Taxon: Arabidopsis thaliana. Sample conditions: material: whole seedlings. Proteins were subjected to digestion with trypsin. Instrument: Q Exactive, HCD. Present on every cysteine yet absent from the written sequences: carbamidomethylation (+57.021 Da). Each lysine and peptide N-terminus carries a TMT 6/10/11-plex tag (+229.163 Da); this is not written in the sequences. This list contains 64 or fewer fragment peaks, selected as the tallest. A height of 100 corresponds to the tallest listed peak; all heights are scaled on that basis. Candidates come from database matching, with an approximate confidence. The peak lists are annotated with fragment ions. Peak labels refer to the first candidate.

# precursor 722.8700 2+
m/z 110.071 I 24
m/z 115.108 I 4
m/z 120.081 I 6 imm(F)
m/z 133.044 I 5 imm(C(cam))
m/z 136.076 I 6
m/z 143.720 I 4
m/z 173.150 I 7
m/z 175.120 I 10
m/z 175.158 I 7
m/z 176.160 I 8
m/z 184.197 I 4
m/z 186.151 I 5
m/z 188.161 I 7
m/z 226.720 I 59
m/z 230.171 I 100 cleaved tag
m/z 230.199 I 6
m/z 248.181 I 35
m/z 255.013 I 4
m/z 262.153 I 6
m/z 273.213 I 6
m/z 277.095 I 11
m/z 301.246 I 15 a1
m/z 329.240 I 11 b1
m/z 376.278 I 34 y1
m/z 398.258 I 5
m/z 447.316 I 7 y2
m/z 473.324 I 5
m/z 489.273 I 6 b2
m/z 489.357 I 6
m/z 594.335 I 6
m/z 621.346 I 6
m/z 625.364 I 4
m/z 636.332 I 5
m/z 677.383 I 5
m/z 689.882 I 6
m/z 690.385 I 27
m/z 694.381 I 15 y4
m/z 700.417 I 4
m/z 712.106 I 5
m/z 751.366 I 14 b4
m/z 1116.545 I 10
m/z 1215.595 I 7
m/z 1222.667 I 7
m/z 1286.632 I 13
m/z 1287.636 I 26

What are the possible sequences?
1) VCFDCSAK	90%

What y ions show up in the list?
y1, y2 and y4.